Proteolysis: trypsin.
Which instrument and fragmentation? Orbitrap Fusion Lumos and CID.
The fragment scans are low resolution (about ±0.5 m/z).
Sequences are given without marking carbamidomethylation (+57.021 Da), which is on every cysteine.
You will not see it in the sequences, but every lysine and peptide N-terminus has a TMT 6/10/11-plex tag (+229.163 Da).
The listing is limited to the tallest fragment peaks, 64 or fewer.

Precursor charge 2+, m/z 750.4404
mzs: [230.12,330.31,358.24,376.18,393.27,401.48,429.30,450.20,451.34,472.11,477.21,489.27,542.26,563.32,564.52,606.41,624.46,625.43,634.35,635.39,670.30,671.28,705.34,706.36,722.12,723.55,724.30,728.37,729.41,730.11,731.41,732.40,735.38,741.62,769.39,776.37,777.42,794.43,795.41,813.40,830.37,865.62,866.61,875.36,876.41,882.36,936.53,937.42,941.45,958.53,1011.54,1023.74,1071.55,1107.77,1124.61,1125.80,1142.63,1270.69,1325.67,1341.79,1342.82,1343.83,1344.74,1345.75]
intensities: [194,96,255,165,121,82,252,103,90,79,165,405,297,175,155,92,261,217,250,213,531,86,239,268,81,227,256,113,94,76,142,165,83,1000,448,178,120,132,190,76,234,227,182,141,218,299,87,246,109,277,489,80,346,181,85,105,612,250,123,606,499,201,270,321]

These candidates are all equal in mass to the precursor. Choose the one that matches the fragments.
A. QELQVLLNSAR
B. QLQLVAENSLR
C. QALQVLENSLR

Chosen: C (QALQVLENSLR). Matched b and y ions per candidate: 4 for A, 8 for B and 15 for C.

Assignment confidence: 99%
Peak labels: {"330.31": "a1", "358.24": "b1", "429.30": "b2", "472.11": "y4-17", "489.27": "y4", "542.26": "b3", "670.30": "b4", "671.28": "b4 M+1", "731.41": "y6", "741.62": "prec-18^2+", "769.39": "b5", "813.40": "y7-17", "830.37": "y7", "882.36": "b6", "941.45": "y8-17", "958.53": "y8", "1011.54": "b7", "1071.55": "y9", "1124.61": "y10-18", "1142.63": "y10", "1325.67": "b10"}